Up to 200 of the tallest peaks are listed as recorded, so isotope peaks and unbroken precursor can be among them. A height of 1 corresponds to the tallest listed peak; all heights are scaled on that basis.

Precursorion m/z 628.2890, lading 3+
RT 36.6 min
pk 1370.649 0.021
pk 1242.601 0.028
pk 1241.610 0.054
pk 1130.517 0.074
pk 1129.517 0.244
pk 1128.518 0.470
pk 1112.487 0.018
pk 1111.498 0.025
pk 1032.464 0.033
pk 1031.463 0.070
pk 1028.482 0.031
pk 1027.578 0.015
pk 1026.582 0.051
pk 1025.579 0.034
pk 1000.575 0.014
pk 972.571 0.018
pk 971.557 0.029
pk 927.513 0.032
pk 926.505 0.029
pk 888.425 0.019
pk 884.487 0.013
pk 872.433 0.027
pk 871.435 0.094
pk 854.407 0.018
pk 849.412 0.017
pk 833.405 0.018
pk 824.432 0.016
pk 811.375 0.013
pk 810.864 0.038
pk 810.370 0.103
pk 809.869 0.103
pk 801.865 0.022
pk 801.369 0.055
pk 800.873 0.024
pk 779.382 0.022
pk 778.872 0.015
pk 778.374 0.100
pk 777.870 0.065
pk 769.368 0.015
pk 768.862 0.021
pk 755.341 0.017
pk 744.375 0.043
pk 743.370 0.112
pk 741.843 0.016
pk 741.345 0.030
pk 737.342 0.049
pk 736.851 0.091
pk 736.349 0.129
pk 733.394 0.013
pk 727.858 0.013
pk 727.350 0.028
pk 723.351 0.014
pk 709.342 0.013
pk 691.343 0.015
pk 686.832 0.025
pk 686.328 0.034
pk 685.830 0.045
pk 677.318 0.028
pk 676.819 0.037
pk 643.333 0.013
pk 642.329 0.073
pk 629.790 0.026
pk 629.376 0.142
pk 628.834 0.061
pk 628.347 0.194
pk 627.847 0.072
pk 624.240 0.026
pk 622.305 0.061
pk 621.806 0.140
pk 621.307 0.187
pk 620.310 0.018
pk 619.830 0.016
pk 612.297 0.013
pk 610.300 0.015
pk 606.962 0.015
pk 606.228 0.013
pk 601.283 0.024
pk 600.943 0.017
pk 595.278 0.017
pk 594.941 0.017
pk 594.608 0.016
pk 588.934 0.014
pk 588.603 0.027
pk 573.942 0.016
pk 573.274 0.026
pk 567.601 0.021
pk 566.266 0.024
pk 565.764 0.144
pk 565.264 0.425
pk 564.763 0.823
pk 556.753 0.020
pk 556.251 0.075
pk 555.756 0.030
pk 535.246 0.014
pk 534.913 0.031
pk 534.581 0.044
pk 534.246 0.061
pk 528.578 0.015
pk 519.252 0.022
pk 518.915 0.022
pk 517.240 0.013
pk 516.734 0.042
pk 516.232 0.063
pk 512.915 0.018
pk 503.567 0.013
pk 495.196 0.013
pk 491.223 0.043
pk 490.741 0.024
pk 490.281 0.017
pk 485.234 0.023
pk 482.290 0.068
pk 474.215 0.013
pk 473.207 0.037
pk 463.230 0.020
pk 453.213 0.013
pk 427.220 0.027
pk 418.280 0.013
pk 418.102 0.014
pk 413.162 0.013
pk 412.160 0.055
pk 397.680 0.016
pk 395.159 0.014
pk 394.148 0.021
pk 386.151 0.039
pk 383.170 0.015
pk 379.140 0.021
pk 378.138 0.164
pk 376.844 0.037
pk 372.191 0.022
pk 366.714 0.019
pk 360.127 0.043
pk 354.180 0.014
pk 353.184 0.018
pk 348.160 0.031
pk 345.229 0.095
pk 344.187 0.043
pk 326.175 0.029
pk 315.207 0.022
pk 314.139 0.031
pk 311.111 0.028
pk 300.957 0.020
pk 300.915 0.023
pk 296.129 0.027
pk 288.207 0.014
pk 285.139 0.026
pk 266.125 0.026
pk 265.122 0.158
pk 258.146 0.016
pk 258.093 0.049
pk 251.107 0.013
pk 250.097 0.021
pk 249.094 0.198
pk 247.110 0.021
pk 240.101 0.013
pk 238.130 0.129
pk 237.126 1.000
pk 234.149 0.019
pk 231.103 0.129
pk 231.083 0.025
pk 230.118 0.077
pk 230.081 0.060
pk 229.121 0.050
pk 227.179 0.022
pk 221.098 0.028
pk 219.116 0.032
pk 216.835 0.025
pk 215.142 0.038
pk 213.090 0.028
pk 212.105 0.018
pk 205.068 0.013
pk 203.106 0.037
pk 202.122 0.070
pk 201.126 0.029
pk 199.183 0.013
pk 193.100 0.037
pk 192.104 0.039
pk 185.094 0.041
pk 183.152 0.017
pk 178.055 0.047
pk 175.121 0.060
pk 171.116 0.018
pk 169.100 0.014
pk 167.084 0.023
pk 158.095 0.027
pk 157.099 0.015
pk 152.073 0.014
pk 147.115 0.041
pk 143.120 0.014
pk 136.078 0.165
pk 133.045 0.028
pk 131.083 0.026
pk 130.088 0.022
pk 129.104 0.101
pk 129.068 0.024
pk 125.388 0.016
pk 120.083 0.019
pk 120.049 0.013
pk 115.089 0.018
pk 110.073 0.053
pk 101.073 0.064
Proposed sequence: TYM(+15.99)TELPC(+57.02)QTC(+57.02)HGLR
ID confidence: high
Lower-ranked matches: none
Formula: C77H123N23O26S3
Calculated monoisotopic mass: 1881.8172 Da
Mass error: +14.9 ppm
Explained intensity: 71%
Cleavages seen: 14 of 14
Protein match: UvrABC system protein A (uvrA, A0AAW9JU16)
Position in protein: 399-413
Taxon: Carnobacterium maltaromaticum
Precursor neutral mass: 1881.845 Da
Residues whose order the peaks leave open: none
Assignments: 101.073 [imm. Q] | 110.073 [imm. H] | 133.045 [imm. C(cam)] | 136.078 [imm. Y] | 143.120 [int GL-CO] | 158.095 [y1-NH3] | 171.116 [int GL] | 175.121 [y1] | 202.122 [int QT-CO] | 203.106 [int TE-CO] | 212.105 [int QT-H2O] | 213.090 [int TE-H2O] | 221.098 [int M(+15.99)T-CO] | 230.118 [int QT] | 231.083 [int M(+15.99)T-H2O] | 231.103 [int TE] | 237.126 [a2] | 238.130 [a2 isotope] | 247.110 [b2-H2O] | 249.094 [int M(+15.99)T] | 250.097 [int M(+15.99)T isotope] | 258.093 [int PC(+57.02)] | 265.122 [b2] | 266.125 [b2 isotope] | 288.207 [y2] | 311.111 [int YM(+15.99)] | 326.175 [int TEL-H2O] | 344.187 [int TEL] | 345.229 [y3] | 348.160 [b3-CH4SO] | 360.127 [int M(+15.99)TE-H2O] | 372.191 [y6^2+] | 378.138 [int M(+15.99)TE] | 379.140 [int M(+15.99)TE isotope] | 394.148 [b3-H2O] | 412.160 [b3] | 413.162 [b3 isotope] | 482.290 [y4] | 491.223 [int M(+15.99)TEL] | 495.196 [b4-H2O] | 516.232 [y8^2+] | 516.734 [y8^2+ isotope] | 517.240 [y8^2+ 2nd isotope] | 555.756 [y9-H2O^2+] | 556.251 [y9-NH3^2+] | 556.753 [y9-NH3^2+ isotope] | 564.763 [y9^2+] | 565.264 [y9^2+ isotope] | 565.764 [y9^2+ 2nd isotope] | 566.266 [y9^2+ 3rd isotope] | 594.608 [y14^3+] | 594.941 [y14^3+ isotope] | 595.278 [y14^3+ 2nd isotope] | 612.297 [y10-H2O^2+] | 621.307 [y10^2+] | 621.806 [y10^2+ isotope] | 622.305 [y10^2+ 2nd isotope] | 624.240 [b5-H2O] | 642.329 [y5] | 643.333 [y5 isotope] | 676.819 [y11-H2O^2+] | 677.318 [y11-H2O^2+ isotope] | 685.830 [y11^2+] | 686.328 [y11^2+ isotope] | 686.832 [y11^2+ 2nd isotope] | 691.343 [b6-CH4SO] | 727.350 [y12-H2O^2+] | 727.858 [y12-H2O^2+ isotope] | 736.349 [y12^2+] | 736.851 [y12^2+ isotope] | 743.370 [y6] | 744.375 [y6 isotope] | 755.341 [b6] | 777.870 [y13-CH4SO^2+] | 778.374 [y13-CH4SO^2+ isotope] | 778.872 [y13-CH4SO^2+ 2nd isotope] | 800.873 [y13-H2O^2+] | 809.869 [y13^2+] | 810.370 [y13^2+ isotope] | 854.407 [y7-NH3] | 871.435 [y7] | 872.433 [y7 isotope] | 1031.463 [y8] | 1032.464 [y8 isotope] | 1111.498 [y9-NH3] | 1128.518 [y9] | 1129.517 [y9 isotope] | 1130.517 [y9 2nd isotope] | 1241.610 [y10] | 1370.649 [y11]

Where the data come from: Recorded for this sample: material: bacterial cells; medium: meat simulation medium; time: exponential growth phase. The proteins were cleaved with trypsin. Mass spectrometer: Q Exactive HF-X. Fragmentation method: HCD.